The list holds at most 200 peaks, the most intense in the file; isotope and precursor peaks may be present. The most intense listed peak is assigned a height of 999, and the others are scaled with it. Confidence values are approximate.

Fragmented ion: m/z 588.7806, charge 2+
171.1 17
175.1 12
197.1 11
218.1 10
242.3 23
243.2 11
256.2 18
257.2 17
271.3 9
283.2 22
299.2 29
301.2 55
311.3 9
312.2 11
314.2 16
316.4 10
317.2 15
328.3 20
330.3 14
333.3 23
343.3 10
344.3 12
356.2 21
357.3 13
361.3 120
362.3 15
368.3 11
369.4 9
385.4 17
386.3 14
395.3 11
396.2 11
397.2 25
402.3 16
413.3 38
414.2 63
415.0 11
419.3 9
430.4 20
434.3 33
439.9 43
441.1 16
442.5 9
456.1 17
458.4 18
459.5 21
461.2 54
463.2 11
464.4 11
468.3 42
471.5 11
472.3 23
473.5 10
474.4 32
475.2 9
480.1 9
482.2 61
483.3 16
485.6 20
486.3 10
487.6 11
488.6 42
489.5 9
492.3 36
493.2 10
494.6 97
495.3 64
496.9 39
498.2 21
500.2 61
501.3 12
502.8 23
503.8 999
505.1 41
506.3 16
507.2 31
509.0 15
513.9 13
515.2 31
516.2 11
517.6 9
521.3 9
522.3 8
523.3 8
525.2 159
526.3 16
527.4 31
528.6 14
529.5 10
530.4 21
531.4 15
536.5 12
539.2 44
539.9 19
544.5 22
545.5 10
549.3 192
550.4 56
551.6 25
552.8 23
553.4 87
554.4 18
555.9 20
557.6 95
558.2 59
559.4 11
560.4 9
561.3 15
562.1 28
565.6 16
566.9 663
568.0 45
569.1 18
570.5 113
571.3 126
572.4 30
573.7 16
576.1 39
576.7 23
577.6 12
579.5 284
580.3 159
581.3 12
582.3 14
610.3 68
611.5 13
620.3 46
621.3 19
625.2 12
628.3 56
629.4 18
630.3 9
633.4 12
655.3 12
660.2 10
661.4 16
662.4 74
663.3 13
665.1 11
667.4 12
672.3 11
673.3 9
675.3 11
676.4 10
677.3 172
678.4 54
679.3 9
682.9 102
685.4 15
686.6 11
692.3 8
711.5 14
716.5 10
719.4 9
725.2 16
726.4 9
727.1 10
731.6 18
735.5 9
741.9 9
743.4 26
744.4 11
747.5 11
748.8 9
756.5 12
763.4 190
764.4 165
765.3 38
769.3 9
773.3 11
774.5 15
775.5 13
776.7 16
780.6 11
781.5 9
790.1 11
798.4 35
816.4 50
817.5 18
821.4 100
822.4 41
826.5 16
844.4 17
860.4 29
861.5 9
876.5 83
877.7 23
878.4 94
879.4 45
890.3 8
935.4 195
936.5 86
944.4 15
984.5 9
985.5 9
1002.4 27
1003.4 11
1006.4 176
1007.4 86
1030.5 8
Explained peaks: 361.3 is y2+ +WR; 492.3 is y3+ +M; 549.3 is y4+ +G; 620.3 is y5+ +A; 677.3 is y6+ +G; 764.4 is y7+ +S; 821.4 is y8+ +G; 878.4 is y9+ +G; 935.4 is y10+ +G; 1006.4 is y11+ +A; 503.8 is y11++; 553.4 is y12++ +V; 242.3 is b3+ +AVA; 299.2 is b4+ +G; 356.2 is b5+ +G; 413.3 is b6+ +G; 500.2 is b7+ +S; 628.3 is b9+ +GA; 816.4 is b11+ +GM; 1002.4 is b12+ +W; 860.4 is y9-H2O+; 482.2 is b7-H2O+; 539.2 is b8-H2O+; 610.3 is b9-H2O+; 798.4 is b11-H2O+; 472.3 is a7+; 579.5 is parent-H2O++; 362.3 is y2+ iso1; 483.3 is b7-H2O+ iso1; 493.2 is y3+ iso1; 501.3 is b7+ iso1; 550.4 is y4+ iso1; 611.5 is b9-H2O+ iso1; 621.3 is y5+ iso1; 629.4 is b9+ iso1; 678.4 is y6+ iso1; 765.3 is y7+ iso1; 817.5 is b11+ iso1; 822.4 is y8+ iso1; 861.5 is y9-H2O+ iso1; 879.4 is y9+ iso1; 936.5 is y10+ iso1; 1003.4 is b12+ iso1; 1007.4 is y11+ iso1
Call: AVAGGGSGAGMWR
Conf.: very high, 99%
Mods: none
Elemental formula: C49H77N17O15S
Calculated monoisotopic mass: 1175.5506 Da
Share of listed intensity explained: 46%
Bond coverage: 12 of 12
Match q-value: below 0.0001
Precursor neutral mass: 1175.547 Da

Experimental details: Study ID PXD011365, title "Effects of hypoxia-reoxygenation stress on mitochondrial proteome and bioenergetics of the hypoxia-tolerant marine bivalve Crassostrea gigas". Material from Magallana gigas was analysed. Recorded for this sample: material: gill mitochondria; extract: phosphoprotein-enriched mitochondrial proteins. The digestion used trypsin. Fragment m/z values are accurate only to about 0.5.